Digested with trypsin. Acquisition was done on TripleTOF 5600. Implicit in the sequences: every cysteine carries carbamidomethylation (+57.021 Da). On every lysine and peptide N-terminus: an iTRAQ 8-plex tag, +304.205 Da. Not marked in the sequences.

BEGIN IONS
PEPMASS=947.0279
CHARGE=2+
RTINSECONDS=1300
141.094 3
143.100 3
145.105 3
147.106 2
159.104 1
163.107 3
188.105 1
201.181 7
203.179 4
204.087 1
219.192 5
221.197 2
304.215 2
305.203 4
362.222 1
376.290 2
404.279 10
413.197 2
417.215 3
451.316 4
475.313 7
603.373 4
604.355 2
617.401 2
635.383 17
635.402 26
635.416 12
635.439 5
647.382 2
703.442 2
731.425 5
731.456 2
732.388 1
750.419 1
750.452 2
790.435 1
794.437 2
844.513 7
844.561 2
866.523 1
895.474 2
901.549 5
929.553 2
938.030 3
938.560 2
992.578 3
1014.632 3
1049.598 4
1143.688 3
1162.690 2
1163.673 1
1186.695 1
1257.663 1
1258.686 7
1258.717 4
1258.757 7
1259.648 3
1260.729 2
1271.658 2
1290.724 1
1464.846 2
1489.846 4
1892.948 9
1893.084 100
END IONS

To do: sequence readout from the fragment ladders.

The precursor sits at m/z 947.0279 with charge 2+, so the neutral mass is 1892.041 Da.

Take water plus a proton (19.018) as the start and read the y series from the C-terminus:
y1 451.316: +432.298 = K(+304.21)
y3 635.402: +184.086 = a gap consistent with P + S
y4 750.419: +115.017 = D
y ion 1290.724: +540.305 = a gap (residues unknown)
Difference between MH+ and the last y ion: 602.32 = a gap (residues unknown)

Reading from the N-terminal end, the b series starts at a proton (1.007):
b1 404.279: +403.272 = V with the terminal +304.21
b2 475.313: +71.034 = A
b3 603.373: +128.060 = Q
b4 731.425: +128.052 = Q
b5 844.513: +113.088 = L/I
b6 901.549: +57.036 = G
b7 1014.632: +113.083 = L/I
b8 1143.688: +129.056 = E

From these steps alone: VAQQLGLED{184.086}K. I and L are not distinguished.

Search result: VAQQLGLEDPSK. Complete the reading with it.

Gap 184.086 -> PS (184.085)
Peptide mass: 1892.083 Da (calculated).

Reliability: 0.99
Peak identities:
- a1+, 376.290
- b1+, 404.279
- y1+, 451.316
- b2+, 475.313
- b3+, 603.373
- y3-H2O+, 617.401
- y3+, 635.402
- a4+, 703.442
- b4+, 731.425
- y4+, 750.419
- b5+, 844.513
- b6+, 901.549
- precursor-H2O++, 938.030
- b7+, 1014.632
- y7+, 1049.598
- b8+, 1143.688
- b9+, 1258.686
- y9+, 1290.724
- y11+, 1489.846
- precursor+, 1893.084